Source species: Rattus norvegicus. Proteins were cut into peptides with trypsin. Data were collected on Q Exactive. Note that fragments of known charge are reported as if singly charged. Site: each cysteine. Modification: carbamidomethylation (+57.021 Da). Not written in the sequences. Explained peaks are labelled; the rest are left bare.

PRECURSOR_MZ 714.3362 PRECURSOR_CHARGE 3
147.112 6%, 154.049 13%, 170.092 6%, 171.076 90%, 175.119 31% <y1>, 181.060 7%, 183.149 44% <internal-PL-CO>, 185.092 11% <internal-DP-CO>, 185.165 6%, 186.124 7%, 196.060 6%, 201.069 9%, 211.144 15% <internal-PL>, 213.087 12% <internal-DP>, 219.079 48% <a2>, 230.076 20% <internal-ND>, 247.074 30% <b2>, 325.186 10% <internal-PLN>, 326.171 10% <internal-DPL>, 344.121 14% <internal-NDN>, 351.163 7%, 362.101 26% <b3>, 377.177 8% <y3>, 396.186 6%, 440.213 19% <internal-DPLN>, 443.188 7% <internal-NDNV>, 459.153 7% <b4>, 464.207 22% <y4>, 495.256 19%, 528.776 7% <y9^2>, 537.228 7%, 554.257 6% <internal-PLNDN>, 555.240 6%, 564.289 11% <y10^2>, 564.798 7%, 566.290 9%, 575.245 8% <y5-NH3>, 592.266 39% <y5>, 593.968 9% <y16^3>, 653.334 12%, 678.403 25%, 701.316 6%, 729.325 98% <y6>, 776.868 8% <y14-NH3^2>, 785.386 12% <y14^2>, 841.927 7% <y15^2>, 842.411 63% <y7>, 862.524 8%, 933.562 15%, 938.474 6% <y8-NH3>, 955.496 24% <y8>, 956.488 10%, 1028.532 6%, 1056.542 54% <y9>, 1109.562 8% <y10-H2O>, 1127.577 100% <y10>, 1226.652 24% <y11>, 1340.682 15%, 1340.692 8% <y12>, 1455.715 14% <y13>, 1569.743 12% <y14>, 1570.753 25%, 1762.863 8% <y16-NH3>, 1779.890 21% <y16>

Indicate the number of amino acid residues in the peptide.
Residue count: 19.

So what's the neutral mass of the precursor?
The expression (m/z − 1.00728) × 3 evaluates to 2139.987 Da.

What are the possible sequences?
- N(+0.98)MDPLNDNVATLLHQSSDR, 0.95